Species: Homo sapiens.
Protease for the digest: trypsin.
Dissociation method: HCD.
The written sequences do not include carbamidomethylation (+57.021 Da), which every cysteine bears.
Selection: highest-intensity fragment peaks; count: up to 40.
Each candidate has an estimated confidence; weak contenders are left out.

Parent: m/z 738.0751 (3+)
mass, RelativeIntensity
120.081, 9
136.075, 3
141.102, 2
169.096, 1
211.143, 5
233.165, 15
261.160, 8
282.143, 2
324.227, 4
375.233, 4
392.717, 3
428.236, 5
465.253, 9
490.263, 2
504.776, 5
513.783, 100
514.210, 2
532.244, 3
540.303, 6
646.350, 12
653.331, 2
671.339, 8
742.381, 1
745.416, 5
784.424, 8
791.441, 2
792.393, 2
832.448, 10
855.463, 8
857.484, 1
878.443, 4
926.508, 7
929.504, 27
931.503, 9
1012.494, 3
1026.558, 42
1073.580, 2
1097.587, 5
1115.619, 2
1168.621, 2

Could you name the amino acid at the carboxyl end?
The residue is arginine (R).

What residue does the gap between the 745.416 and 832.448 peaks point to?
Gap of 87.032 observed, consistent with residue mass 87.032 for serine (S).

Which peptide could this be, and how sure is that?
FLPLITDMLAAPPSVGVDISR, 99%

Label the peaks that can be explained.
Imm-F: 120.081
int(AP-CO): 141.102
int(AP): 169.096
int(LP): 211.143
a2: 233.165
b2: 261.160
int(PPS): 282.143
int(LPL): 324.227
y3: 375.233
y9++: 465.253
y4: 490.263
y10-H2O++: 504.776
y10++: 513.783
y11-H2O++: 540.303
y6: 646.350
int(PLITDM): 671.339
y7: 745.416
y8: 832.448
y9: 929.504
b8: 931.503
y10: 1026.558
y11: 1097.587
b10: 1115.619
y12: 1168.621

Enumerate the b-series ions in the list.
b2, b8 and b10.

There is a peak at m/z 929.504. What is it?
m/z 929.504 corresponds to y9, i.e. the last 9 residues (PSVGVDISR), charge 1+.

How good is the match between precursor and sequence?
Theory gives m/z 738.0731; the error is then +2.8 ppm.